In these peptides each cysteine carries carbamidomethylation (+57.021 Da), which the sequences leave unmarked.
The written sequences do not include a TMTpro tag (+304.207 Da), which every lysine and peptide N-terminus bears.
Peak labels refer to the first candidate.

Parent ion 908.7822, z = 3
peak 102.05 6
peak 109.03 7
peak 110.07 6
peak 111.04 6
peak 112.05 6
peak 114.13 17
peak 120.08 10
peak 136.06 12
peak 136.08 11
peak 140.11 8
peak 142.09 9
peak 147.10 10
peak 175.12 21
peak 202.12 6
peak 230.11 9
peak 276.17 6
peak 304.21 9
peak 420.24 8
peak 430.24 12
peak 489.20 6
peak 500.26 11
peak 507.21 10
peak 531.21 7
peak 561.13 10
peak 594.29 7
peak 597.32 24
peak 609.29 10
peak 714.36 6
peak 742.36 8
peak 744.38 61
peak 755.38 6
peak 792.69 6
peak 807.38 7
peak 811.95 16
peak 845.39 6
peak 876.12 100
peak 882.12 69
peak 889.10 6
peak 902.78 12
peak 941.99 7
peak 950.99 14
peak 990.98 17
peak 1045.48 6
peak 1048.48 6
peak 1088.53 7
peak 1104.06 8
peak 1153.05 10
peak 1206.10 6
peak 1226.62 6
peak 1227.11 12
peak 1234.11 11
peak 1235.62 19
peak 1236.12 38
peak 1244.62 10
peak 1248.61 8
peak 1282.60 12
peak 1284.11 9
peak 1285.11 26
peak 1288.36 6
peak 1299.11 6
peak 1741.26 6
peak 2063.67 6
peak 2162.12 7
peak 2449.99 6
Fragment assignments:
175.12	y(1) +R
500.26	y(4) +PPM
597.32	y(5) +P
744.38	y(6) +F
1088.53	y(15)^2
1153.05	y(16)^2 +E
420.24	b(1) +D
811.95	b(9)^2
990.98	b(11)^2 +Y[+79.9663]D
876.12	precursor-H3PO4^3
902.78	precursor-H2O^3
102.05	Imm-E
120.08	Imm-F
136.08	Imm-Y
Proposed peptide: DEAGLREKDY[+79.9663]DFPPPMR
Posterior probability: 0.90
PTMs: phosphorylation on Y10
Elemental formula: C105[13C]14H185N26[15N]4O38PS
Error: -1.0 ppm
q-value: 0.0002
Source protein: Enhancer of filamentation 1 (NEDD9, Q14511)
Location: 232-248
Taxon: Homo sapiens
Observed mass: 2723.325 Da
Order taken from the database: A3-D9, Y10-D11, P14-M16

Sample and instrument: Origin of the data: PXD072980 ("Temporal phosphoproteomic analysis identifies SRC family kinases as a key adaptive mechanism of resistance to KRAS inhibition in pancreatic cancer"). The material is from Homo sapiens. Digestion: trypsin. These are HCD spectra acquired on Orbitrap Exploris 480.